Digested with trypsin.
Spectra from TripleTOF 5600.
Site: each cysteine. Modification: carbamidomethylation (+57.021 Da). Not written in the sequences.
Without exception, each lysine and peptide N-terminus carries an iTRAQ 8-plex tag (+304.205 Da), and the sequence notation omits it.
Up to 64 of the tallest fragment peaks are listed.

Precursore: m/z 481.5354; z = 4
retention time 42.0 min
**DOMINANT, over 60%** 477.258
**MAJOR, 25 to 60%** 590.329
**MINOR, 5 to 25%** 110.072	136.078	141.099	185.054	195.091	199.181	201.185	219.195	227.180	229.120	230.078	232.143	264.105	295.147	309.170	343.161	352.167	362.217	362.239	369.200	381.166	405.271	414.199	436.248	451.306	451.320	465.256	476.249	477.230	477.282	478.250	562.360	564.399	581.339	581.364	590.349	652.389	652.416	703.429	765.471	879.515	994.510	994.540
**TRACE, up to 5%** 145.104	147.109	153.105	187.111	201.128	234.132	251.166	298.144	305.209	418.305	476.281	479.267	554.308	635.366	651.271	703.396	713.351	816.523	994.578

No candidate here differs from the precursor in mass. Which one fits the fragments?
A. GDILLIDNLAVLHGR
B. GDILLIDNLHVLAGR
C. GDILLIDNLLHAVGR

Option A, GDILLIDNLAVLHGR. Matched b and y ions: 13 for A, 11 for B and 11 for C.

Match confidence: confident
Identified fragments: 110.072 -> imm H | 195.091 -> internal HG | 199.181 -> internal IL-CO | 201.128 -> internal DI-CO | 227.180 -> internal IL | 229.120 -> internal DI | 230.078 -> internal DN | 232.143 -> y2 | 305.209 -> cleaved tag | 343.161 -> internal IDN | 352.167 -> y3-NH3 | 362.239 -> b1 | 369.200 -> y3 | 414.199 -> internal DNLA | 465.256 -> y4-NH3 | 477.258 -> b2 | 477.282 -> p-NH3^4 | 554.308 -> y10^2 | 562.360 -> a3 | 581.364 -> y5 | 590.349 -> b3 | 635.366 -> y6-NH3 | 652.389 -> y6 | 703.429 -> b4 | 765.471 -> y7 | 816.523 -> b5 | 879.515 -> y8 | 994.540 -> y9